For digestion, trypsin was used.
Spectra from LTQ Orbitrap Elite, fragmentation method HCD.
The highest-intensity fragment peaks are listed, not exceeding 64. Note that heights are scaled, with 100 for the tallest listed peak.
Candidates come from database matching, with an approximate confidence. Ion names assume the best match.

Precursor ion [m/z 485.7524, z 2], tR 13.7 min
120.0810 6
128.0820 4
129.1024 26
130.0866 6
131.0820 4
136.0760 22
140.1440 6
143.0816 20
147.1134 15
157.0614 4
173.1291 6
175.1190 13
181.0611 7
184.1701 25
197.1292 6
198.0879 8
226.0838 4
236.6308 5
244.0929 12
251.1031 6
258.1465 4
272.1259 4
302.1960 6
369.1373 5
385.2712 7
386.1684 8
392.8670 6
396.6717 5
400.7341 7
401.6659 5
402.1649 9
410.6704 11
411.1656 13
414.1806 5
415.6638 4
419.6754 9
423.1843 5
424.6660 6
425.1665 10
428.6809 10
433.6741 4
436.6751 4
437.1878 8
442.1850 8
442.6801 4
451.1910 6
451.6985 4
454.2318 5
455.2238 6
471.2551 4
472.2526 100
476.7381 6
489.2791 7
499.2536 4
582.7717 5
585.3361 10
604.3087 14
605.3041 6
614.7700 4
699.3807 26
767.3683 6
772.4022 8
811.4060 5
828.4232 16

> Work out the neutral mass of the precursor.
969.490 Da. Working: subtract the proton mass 1.00728 from the m/z, then multiply by 2.

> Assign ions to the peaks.
y(1): 175.1190
y(4): 472.2526
y(4)++: 236.6308
y(5): 585.3361
y(6): 699.3807
y(7): 828.4232
b(2): 143.0816
b(3): 272.1259
b(4): 386.1684
b(5): 499.2536
y(4)-NH3: 455.2238
y(7)-NH3: 811.4060
b(4)-NH3: 369.1373
a(5): 471.2551
internal Q(deam)NIP: 454.2318

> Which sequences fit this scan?
AAQ(deam)NIPAER (prob. 98%)

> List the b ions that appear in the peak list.
b2, b3, b4 and b5.

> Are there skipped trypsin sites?
None present.

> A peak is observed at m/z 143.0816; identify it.
m/z 143.0816 is identified as b(2), representing the first 2 residues (AA), charge 1+.

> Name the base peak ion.
Ion y(4) is the peak at m/z 472.2526: the last 4 residues (PAER), charge 1+.